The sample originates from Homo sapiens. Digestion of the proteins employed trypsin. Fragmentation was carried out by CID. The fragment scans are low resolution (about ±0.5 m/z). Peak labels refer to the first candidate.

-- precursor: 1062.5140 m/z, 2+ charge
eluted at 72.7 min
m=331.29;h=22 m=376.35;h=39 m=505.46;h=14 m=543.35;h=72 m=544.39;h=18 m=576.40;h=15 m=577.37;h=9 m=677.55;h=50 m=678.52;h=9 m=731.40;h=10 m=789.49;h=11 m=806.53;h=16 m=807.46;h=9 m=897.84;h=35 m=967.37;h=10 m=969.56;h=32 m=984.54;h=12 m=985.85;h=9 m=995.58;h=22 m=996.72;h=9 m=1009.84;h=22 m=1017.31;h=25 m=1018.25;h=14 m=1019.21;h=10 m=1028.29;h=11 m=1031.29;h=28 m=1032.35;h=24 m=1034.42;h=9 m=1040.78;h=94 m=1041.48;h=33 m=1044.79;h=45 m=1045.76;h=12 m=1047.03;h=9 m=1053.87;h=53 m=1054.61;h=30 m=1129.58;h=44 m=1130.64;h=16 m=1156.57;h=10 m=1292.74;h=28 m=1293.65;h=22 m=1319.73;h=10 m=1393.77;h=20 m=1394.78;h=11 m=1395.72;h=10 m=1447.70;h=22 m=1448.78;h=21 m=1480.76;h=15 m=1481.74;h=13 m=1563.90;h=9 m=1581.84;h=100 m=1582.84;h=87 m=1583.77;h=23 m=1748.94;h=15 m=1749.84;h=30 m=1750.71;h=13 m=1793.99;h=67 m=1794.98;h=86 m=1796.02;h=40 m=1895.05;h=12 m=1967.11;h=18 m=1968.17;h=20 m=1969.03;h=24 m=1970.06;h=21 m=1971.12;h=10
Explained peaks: 1581.84 y11, 1582.84 y11 iso1, 1794.98 y13 iso1, 543.35 b3, 1793.99 y13, 1053.87 prec-H2O 2+, 677.55 y4, 1129.58 y7, 376.35 y1, 897.84 y13 2+, 969.56 y6, 1292.74 y8, 331.29 b1, 995.58 b7, 1447.70 b10, 1293.65 y8 iso1, 1448.78 b10 iso1, 1393.77 y9, 544.39 b3 iso1, 806.53 y5, 1130.64 y7 iso1, 576.40 y3, 1480.76 y10, 1748.94 b13, 505.46 y2, 1481.74 y10 iso1, 789.49 y5-NH3, 1394.78 y9 iso1, 731.40 b5, 996.72 b7 iso1, 807.46 y5 iso1, 678.52 y4 iso1
Top candidate: [+229.1629]-TPDTSTYC[+57.0215]YETAEK[+229.1629] (0.99)
Share of listed intensity explained: 60%
Bond coverage: 12 of 13
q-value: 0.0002
Organism: Homo sapiens